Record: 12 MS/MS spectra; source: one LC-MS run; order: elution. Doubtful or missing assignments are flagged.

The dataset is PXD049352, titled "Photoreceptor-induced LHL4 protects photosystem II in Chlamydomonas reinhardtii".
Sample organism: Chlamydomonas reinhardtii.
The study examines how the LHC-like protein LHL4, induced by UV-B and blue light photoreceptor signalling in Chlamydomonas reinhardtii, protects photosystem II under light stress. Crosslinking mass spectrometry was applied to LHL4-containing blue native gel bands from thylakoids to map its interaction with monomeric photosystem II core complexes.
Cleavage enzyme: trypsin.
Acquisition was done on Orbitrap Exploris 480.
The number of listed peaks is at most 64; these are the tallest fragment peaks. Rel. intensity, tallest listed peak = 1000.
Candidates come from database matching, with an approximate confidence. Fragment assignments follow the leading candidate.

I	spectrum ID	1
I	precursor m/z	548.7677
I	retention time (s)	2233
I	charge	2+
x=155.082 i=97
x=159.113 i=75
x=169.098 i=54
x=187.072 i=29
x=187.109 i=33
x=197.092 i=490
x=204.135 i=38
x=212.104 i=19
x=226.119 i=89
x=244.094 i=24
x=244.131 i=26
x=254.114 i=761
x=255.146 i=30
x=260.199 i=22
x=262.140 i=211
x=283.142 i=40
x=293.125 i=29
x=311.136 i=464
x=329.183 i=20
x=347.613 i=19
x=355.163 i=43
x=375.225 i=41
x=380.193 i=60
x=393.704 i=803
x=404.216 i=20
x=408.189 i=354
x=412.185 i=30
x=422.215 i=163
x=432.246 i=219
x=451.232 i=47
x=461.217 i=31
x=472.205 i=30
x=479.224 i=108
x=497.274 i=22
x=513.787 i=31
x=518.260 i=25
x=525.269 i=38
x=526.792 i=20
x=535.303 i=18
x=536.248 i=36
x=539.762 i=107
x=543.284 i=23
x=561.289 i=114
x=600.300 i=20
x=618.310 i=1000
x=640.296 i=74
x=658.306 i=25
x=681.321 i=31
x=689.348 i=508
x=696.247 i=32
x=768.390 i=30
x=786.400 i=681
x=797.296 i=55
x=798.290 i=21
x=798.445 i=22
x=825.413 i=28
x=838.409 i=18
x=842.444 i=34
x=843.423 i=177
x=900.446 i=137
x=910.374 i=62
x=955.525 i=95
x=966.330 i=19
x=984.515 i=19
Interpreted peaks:
y2 +DK: 262.140
y3 +L: 375.225
y4 +G: 432.246
y5 +E: 561.289
y6 +G: 618.310
y7 +A: 689.348
y8 +P: 786.400
y8 2+: 393.704
y9 +G: 843.423
y9 2+: 422.215
y10 +G: 900.446
b2 +VN(-nh3): 197.092
b3 +G: 254.114
b4 +G: 311.136
b5 +P: 408.189
b6 +A: 479.224
b7 +G: 536.248
y2-H2O: 244.131
y6-H2O: 600.300
y8-H2O: 768.390
y9-H2O: 825.413
b4-H2O: 293.125
b6-H2O: 461.217
a2: 169.098
a3: 226.119
a4: 283.142
a5: 380.193
a6: 451.232
precursor-H2O 2+: 539.762
int GP: 155.082
int GE: 187.072
int GGP: 212.104
int GEG: 244.094
int PAGE: 355.163
int PAGEG: 412.185
int PAGEGL: 525.269
Putative peptide: VN(-nh3)GGPAGEGLDK
Estimated confidence: likely
Other contenders: none close

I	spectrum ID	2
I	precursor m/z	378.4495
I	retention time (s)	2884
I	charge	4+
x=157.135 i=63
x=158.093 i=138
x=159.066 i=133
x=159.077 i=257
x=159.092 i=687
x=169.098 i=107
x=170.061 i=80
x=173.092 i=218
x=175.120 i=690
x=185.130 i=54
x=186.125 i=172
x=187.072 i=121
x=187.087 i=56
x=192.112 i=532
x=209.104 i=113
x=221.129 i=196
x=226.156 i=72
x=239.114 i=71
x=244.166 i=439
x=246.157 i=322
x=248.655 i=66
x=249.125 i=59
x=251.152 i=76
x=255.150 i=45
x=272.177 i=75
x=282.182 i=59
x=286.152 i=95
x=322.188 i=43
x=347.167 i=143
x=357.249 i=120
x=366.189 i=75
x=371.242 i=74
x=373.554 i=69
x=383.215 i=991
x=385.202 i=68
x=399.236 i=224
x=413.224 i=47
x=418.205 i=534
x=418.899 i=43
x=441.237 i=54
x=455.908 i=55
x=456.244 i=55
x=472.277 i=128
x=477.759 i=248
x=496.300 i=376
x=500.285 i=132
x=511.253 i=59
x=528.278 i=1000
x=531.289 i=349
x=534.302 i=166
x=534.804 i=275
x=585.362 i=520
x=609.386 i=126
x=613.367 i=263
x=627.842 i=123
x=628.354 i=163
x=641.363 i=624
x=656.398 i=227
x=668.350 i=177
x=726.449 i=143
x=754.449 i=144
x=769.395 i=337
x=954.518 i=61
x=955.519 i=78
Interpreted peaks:
y1 +R: 175.120
y3 +GD: 347.167
y4 +A: 418.205
y5 +L: 531.289
y6 +H: 668.350
y7 +T: 769.395
y7 2+: 385.202
y8 +K(cam): 954.518
y8 2+: 477.759
y9 2+ +L: 534.302
y1-NH3: 158.093
int HLA: 322.188
W immonium: 159.092
Putative peptide: AGEWLK(cam)THLAGDR
Estimated confidence: likely
Other contenders: none close

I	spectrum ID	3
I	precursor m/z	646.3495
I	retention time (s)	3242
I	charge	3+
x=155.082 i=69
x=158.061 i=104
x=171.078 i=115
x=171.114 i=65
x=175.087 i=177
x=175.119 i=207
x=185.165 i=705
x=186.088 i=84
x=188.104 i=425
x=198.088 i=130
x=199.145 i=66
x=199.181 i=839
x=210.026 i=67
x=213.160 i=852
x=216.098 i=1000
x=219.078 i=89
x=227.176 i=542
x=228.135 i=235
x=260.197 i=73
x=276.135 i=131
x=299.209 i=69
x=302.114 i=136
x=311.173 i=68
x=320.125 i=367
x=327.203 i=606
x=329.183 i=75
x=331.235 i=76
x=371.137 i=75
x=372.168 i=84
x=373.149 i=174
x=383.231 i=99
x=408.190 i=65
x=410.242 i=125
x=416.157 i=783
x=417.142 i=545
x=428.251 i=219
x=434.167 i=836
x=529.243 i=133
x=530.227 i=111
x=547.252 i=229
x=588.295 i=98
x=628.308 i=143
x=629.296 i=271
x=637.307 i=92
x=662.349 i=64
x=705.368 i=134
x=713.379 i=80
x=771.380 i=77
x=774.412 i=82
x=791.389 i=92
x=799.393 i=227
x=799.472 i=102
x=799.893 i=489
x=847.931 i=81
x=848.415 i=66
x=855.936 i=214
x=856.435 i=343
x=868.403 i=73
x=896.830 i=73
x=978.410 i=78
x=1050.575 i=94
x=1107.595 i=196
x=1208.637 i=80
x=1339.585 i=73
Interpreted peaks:
y2 +IK: 260.197
y3 +A: 331.235
y8: 799.472
y11 +GGH: 1050.575
y12 +G: 1107.595
y13 +T: 1208.637
y15 2+ +SN: 705.368
y17 2+ +GM: 799.393
y18 2+ +I: 855.936
b2 +IL: 227.176
a2: 199.181
y18 2+ isotope: 856.435
Putative peptide: ILIGMSNTGGGHKASAE(-h2o)AIK
Estimated confidence: unlikely
Other contenders: ILIGMSNTGGGHKAS(-h2o)AEAIK [unlikely]
The fragments leave the site open.

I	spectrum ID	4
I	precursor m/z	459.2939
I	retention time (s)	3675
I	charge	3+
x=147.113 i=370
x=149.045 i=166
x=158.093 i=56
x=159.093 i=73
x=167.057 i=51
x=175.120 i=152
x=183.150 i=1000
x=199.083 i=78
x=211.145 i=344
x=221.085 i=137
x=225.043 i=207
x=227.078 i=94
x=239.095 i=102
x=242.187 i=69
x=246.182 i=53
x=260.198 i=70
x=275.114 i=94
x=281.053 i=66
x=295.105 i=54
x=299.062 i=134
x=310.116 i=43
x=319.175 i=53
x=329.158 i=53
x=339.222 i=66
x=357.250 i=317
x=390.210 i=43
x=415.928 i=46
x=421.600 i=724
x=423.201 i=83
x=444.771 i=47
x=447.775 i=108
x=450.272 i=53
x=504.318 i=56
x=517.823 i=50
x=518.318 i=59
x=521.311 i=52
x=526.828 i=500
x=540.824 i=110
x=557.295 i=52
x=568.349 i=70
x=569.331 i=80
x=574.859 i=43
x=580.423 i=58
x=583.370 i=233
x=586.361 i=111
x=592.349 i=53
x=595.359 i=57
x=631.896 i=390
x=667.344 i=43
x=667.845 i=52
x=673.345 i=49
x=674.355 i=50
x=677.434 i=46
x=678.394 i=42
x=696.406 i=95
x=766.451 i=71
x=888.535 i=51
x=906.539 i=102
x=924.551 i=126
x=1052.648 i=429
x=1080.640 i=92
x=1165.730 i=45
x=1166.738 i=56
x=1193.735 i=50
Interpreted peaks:
y1 +K: 147.113
y2 +L: 260.198
y3 +P: 357.250
y5 +QT: 586.361
y8 +LKD(-h2o): 924.551
y9 +K: 1052.648
y9 2+: 526.828
y10 +I: 1165.730
y10 2+: 583.370
y11 2+ +P: 631.896
y11 3+: 421.600
b2 +LP: 211.145
y2-H2O: 242.187
y5-H2O: 568.349
y5-NH3: 569.331
y8-H2O: 906.539
y9-H2O 2+: 517.823
y9-NH3 2+: 518.318
y10-NH3 2+: 574.859
a2: 183.150
int PIKLK: 580.423
int PIKLKD(-h2o): 677.434
y10 isotope: 1166.738
Putative peptide: LPIKLKD(-h2o)QTPLK
Estimated confidence: probable
Other contenders: none close

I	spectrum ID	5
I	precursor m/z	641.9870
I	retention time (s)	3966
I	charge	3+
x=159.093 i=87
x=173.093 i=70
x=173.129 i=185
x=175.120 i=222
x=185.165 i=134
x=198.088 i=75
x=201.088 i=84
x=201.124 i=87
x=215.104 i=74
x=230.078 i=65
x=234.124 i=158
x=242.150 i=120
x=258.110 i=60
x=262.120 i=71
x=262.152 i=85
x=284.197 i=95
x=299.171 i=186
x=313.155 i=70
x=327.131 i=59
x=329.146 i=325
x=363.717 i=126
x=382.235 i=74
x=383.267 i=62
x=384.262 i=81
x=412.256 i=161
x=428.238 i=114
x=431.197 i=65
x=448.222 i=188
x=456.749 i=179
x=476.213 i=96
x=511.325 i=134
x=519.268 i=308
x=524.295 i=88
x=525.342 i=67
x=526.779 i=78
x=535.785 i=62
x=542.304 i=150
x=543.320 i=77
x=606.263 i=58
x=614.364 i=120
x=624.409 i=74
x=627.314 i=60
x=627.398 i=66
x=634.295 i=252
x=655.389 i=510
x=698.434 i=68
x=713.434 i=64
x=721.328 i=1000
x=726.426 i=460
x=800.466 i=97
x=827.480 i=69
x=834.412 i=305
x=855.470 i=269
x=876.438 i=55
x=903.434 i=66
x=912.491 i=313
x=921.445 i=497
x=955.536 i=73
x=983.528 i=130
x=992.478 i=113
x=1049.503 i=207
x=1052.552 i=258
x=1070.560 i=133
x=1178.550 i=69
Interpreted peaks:
y1 +R: 175.120
y6: 614.364
y7 +V: 713.434
y8 +S: 800.466
y19 2+: 876.438
b2 +TA: 173.093
y6-NH3 2+: 299.171
b4-H2O: 313.155
Putative peptide: TAGTVGDVAGSAVSVATPVAR, carrying a calcium ion in place of two protons (+37.947 Da) at an undetermined site
Estimated confidence: possible
Other contenders: none close

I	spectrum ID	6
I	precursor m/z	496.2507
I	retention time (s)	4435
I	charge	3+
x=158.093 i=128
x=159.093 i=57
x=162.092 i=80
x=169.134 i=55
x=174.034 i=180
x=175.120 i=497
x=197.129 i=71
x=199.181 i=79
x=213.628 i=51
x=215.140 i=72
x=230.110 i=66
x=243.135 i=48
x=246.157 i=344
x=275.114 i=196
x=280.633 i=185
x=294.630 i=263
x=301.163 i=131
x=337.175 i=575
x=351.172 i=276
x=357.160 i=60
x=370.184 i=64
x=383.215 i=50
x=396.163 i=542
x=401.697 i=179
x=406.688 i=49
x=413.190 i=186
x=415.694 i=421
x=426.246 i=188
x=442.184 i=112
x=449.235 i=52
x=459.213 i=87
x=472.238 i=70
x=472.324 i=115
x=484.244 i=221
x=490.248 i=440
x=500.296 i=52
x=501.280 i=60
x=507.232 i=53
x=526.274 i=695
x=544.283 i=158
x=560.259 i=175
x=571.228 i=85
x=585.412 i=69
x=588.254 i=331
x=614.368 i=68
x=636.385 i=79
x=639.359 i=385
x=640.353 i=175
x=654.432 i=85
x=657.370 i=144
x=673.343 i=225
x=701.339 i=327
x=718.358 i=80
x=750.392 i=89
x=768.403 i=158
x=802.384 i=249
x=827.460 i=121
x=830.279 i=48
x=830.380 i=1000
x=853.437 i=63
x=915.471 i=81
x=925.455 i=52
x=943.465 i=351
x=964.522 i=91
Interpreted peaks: none
Putative peptide: no confident match

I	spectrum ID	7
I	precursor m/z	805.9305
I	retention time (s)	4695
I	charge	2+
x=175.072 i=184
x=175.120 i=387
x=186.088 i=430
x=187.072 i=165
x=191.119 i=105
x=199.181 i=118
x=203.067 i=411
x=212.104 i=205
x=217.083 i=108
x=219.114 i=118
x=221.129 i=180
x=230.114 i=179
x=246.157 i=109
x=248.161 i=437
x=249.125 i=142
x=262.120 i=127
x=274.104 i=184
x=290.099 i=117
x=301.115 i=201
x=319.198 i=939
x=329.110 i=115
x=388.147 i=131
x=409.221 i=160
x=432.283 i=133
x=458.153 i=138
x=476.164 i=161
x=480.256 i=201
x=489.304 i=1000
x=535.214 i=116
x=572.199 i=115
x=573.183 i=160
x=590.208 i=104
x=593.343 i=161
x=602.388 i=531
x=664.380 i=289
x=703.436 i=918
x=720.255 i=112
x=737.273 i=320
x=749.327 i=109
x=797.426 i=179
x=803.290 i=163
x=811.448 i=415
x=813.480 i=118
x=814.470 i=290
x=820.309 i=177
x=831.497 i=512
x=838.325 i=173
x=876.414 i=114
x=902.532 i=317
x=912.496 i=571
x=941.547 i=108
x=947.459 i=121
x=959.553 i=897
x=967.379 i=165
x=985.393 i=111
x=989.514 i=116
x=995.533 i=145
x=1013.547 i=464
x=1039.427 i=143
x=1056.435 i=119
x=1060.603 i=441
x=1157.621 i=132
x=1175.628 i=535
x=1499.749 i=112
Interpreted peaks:
y1 +R: 175.120
y2 +A: 246.157
y3 +Y: 409.221
y4 +A: 480.256
y5 +L: 593.343
y6 +A: 664.380
y7 +F: 811.448
y8 +T: 912.496
y9 +T: 1013.547
y9-H2O: 995.533
precursor-NH3 2+: 797.426
Putative peptide: KLATSD(-h2o)TTFALAYAR
Estimated confidence: unlikely
Other contenders: KLATS(-h2o)DTTFALAYAR [unlikely]; KLAT(-h2o)SDTTFALAYAR [unlikely]
The fragments leave the site open.

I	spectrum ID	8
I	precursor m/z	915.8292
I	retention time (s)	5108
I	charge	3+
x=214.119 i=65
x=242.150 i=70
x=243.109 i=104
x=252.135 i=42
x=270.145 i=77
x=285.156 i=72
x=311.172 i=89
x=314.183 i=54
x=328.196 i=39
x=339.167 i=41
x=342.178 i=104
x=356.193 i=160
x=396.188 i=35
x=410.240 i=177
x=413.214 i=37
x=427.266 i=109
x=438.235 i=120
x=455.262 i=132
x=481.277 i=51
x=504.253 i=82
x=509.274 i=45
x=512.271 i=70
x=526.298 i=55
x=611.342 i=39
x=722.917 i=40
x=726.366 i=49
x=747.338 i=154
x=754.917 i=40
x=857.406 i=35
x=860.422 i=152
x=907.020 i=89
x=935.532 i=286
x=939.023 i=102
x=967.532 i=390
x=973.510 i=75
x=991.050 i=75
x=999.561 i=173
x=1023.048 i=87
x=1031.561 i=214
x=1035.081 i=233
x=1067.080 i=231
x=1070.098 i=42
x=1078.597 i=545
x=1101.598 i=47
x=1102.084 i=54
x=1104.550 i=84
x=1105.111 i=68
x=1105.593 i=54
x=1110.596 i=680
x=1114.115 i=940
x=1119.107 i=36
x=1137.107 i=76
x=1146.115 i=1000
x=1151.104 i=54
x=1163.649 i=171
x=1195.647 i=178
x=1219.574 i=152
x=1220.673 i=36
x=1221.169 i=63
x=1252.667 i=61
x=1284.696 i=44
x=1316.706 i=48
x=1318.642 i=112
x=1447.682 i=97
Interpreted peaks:
y21 2+: 1067.080
b3 +AAA: 214.119
b4 +A: 285.156
b5 +A: 356.193
b6 +G: 413.214
b26-H2O 2+: 1151.104
a5: 328.196
Putative peptide: AAAAAGAGAPGGPPAAPLPVVYAYTRPPGR isolated at M+1
Estimated confidence: unlikely
Other contenders: none close

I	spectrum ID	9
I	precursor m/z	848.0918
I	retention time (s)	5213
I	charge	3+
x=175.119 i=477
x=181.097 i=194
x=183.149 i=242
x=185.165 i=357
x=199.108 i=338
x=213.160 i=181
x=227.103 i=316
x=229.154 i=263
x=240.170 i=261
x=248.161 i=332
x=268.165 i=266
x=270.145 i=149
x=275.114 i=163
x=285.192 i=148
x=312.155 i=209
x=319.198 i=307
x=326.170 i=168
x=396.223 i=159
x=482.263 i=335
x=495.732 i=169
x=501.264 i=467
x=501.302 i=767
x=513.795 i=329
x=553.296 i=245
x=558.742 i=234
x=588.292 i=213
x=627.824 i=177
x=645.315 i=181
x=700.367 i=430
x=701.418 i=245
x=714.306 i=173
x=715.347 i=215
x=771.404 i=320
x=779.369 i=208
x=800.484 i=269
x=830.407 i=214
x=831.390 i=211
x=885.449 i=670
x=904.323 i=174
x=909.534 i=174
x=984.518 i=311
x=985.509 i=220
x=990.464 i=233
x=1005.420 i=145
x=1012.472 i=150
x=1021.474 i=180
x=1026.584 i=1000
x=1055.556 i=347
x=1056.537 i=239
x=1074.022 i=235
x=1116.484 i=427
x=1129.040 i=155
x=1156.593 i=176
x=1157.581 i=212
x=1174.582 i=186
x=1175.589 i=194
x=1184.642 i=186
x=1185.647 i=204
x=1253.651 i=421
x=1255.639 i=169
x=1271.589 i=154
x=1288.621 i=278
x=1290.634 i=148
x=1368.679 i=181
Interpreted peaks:
y2 +TK: 248.161
y3 +A: 319.198
y4 +Y: 482.263
y5 +A: 553.296
y6 +F: 700.367
y7 +A: 771.404
y8 +N: 885.449
y9 +V: 984.518
y10 +A: 1055.556
y11 +T: 1156.593
y12 +P: 1253.651
y13 +N(deam): 1368.679
y20 2+: 1074.022
b3 +GPI: 268.165
b4 +Q: 396.223
b9: 990.464
b9 2+: 495.732
b11 +LA: 1174.582
b12 2+ +N(deam): 645.315
y21-H2O 2+: 1129.040
b12-H2O: 1271.589
a3: 240.170
int PTA: 270.145
b11 isotope: 1175.589
Putative peptide: GPIQNLDDHLAN(deam)PTAVNAFAYATK
Estimated confidence: probable
Other contenders: none close

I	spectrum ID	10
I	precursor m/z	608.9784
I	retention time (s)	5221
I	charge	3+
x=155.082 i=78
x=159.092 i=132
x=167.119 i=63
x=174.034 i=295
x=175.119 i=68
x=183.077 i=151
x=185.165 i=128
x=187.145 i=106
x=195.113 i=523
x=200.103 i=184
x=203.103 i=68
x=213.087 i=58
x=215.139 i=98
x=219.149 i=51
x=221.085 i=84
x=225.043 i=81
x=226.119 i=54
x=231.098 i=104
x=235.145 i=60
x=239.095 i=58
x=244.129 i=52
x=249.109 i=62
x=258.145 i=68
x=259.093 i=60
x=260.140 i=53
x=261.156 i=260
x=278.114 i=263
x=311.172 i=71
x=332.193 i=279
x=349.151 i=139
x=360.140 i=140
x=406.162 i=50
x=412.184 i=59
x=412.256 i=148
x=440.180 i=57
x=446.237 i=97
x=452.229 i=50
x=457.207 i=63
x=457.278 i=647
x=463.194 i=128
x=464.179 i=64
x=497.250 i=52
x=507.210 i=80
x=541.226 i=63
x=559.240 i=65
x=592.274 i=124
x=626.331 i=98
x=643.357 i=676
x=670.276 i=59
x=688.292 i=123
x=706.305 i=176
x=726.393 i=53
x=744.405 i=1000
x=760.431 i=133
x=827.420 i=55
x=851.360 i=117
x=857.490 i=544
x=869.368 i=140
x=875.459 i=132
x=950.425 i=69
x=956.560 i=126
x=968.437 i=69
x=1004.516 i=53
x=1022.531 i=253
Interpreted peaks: none
Putative peptide: unknown

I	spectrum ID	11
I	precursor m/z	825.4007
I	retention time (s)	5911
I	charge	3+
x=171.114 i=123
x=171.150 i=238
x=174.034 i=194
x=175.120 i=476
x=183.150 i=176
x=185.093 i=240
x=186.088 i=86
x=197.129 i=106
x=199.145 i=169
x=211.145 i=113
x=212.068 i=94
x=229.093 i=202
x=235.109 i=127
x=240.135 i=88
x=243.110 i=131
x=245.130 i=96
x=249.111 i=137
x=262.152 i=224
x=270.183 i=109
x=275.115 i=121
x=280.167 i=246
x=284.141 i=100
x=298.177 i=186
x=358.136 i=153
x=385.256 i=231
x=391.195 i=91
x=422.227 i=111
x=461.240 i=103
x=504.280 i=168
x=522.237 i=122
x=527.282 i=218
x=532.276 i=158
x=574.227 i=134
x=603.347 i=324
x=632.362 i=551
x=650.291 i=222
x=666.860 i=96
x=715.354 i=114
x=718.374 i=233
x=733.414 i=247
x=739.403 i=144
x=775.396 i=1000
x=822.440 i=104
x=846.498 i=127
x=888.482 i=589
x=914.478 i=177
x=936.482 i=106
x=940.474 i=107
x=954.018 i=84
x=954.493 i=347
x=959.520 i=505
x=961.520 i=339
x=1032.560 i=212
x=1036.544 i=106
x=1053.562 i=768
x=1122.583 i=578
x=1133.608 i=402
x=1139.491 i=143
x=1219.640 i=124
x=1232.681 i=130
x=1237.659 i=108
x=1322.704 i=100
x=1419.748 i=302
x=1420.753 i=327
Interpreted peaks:
y4: 422.227
y6 +PL: 632.362
y7 +T: 733.414
y8 +L: 846.498
y9 +D: 961.520
y10 +A: 1032.560
y11 +T: 1133.608
y12 +V: 1232.681
b2 +NN: 229.093
b3 +E: 358.136
b2-NH3: 212.068
b5-H2O: 574.227
Putative peptide: NNESFPFYNQVTADLTPLTSSK isolated at M+1
Estimated confidence: probable
Other contenders: none close

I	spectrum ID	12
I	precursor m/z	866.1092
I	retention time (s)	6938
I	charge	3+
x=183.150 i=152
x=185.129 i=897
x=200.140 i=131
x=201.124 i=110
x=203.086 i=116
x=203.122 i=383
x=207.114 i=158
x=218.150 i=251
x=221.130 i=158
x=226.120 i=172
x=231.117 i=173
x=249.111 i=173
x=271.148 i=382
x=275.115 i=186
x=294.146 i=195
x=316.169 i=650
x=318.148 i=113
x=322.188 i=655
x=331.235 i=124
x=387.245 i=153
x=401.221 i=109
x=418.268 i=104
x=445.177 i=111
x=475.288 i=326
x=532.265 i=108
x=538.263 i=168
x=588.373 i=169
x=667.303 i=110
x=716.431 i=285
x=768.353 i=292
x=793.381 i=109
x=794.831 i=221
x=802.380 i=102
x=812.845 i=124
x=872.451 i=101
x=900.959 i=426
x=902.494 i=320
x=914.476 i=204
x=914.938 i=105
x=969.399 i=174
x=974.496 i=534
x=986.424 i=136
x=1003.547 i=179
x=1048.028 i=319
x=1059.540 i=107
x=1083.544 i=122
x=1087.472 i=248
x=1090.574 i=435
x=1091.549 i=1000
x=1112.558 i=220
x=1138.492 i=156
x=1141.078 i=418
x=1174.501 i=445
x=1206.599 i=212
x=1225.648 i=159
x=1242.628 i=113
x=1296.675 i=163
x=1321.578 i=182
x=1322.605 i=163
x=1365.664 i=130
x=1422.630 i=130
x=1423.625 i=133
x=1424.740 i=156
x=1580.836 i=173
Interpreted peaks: none
Putative peptide: no confident match